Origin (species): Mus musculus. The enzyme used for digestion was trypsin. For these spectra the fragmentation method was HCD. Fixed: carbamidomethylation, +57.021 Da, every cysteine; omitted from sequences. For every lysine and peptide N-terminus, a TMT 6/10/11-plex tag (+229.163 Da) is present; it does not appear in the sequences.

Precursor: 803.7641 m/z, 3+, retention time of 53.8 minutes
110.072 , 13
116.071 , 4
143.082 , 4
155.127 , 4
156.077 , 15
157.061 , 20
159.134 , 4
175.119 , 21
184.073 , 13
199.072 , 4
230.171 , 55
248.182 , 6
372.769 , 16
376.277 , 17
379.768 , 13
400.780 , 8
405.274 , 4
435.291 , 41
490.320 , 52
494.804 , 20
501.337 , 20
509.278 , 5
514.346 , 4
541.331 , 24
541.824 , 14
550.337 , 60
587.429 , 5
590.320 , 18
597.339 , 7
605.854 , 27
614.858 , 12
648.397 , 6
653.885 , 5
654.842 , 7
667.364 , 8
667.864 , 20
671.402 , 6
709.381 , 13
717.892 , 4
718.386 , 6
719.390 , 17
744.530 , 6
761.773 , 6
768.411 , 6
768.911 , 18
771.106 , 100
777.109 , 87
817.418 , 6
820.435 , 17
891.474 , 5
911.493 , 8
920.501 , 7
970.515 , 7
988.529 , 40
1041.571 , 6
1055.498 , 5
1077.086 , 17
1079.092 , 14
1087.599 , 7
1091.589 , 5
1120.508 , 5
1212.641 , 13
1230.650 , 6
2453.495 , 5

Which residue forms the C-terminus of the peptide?
K, lysine.

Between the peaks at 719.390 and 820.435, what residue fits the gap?
The step is 101.045; threonine (T) has residue mass 101.048 and matches it.

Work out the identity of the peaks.
y1+ 376.28
y3+ 490.32
y6+ 719.39
y7+ 820.44
y8+ 891.47
y9+ 988.53
y11+ 1230.65
b1+ 587.43
b3++ 400.78
b6++ 590.32
b7++ 654.84
y9-H2O+ 970.52
y11-H2O+ 1212.64
b4-H3PO4++ 435.29
b6-H3PO4++ 541.33
b7-H3PO4++ 605.85
b14-H3PO4++ 911.49
precursor-H3PO4+++ 771.11
whole tag 230.17

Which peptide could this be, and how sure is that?
KGRS(ph)PDELPATGGDGGK
ID confidence: near certain

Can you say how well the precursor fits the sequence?
The m/z should be 803.7629 in theory, so the error is +1.5 ppm.

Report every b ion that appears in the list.
b1, b3, b6 and b7.

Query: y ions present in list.
y1, y3, y6, y7, y8, y9 and y11.